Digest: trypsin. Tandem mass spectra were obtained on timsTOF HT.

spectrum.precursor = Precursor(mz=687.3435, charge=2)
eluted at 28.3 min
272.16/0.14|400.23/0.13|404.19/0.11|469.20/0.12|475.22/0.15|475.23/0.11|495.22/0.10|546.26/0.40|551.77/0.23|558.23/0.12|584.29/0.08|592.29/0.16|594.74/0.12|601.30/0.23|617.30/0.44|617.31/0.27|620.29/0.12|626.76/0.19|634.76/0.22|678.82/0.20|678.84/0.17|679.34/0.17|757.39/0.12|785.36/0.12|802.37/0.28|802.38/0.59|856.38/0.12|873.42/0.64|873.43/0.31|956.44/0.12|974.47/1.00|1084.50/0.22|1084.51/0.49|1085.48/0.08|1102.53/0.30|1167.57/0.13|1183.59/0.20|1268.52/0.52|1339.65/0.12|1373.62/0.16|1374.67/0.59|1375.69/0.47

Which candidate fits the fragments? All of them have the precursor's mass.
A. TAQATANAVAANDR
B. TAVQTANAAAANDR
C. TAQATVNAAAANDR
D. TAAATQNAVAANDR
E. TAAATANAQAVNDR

Option: B; peptide: TAVQTANAAAANDR. b and y ions that find a matching peak: 4 for A, 13 for B, 7 for C, 4 for D and 2 for E.

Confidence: firm
Explained peaks: {"y10": 974.47, "y9": 873.42, "y8": 802.38, "y11-H2O": 1084.51, "y6": 617.30, "y5": 546.26, "y11": 1102.53, "y11(2+)": 551.77, "y12(2+)": 601.30, "y12-H2O": 1183.59, "parent-NH3(2+)": 678.82, "y12-H2O(2+)": 592.29, "y4": 475.22, "b3": 272.16, "b4": 400.23, "y10-H2O": 956.44, "y9-NH3": 856.38, "b8": 757.39, "y8-NH3": 785.36, "y3": 404.19, "y11-NH3": 1085.48}